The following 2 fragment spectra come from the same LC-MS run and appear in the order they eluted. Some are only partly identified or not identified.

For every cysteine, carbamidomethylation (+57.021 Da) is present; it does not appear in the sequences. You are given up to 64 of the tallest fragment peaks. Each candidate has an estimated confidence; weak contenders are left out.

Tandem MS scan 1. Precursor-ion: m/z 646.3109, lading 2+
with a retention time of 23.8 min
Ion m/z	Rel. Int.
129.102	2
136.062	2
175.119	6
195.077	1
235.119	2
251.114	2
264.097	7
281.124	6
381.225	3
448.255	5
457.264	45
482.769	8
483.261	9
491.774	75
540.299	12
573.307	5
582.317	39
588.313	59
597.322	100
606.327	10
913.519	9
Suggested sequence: unidentified

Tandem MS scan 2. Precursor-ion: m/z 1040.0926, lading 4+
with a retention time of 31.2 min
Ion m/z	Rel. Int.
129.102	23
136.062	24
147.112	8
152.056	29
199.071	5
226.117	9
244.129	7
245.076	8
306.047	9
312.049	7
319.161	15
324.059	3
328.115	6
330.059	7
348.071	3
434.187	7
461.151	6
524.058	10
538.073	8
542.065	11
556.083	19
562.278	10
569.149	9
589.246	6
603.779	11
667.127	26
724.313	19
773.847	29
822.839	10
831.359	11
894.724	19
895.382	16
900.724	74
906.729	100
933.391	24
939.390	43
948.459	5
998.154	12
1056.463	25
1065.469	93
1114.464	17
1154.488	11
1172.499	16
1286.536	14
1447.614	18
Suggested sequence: unassigned

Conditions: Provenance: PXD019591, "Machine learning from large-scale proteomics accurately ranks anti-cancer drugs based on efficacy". The sample is from Homo sapiens. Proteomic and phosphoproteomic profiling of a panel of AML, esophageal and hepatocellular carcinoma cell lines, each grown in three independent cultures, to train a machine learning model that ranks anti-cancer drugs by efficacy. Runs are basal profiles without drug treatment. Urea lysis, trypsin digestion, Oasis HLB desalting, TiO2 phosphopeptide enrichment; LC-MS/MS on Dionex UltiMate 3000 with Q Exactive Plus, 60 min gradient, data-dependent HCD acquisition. Experimental condition: material: cancer cell line. Proteins were digested with trypsin. Tandem mass spectra were obtained on Q Exactive Plus.